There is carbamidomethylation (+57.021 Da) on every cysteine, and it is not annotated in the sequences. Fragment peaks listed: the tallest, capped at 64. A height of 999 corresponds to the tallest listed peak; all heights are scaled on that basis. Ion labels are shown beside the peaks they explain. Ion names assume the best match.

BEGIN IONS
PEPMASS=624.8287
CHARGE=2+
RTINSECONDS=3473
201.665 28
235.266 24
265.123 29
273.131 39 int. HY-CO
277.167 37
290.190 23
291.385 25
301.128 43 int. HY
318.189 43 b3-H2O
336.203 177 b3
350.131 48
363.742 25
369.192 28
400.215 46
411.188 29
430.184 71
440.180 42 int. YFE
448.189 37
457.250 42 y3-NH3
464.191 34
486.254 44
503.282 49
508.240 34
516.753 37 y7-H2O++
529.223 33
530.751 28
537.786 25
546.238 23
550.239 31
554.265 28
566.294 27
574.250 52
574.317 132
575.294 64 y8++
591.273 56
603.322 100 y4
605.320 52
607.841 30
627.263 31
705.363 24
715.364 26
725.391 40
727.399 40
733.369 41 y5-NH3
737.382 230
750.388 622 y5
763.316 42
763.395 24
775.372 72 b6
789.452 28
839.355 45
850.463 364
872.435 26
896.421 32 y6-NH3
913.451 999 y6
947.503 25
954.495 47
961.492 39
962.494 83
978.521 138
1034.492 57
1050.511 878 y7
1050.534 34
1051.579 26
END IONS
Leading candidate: VVHYFEWIR
Estimated confidence: 99%
Modifications: none
Molecular formula: C62H85N15O13
Calculated monoisotopic mass: 1247.6451 Da
Matched intensity: 56%
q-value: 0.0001
Neutral mass: 1247.643 Da
Order not shown by the fragments: W7-R9
Further peaks fit a co-eluting peptide: SALQLYADQLK (2+, m/z 625.34): 400.22 b4 | 503.28 y4 | 574.32 y5 | 737.38 y6 | 850.46 y7 | 978.52 y8

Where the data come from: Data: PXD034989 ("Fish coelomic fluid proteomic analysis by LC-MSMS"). Proteolytic enzyme: trypsin. The mass spectrometer was timsTOF Pro.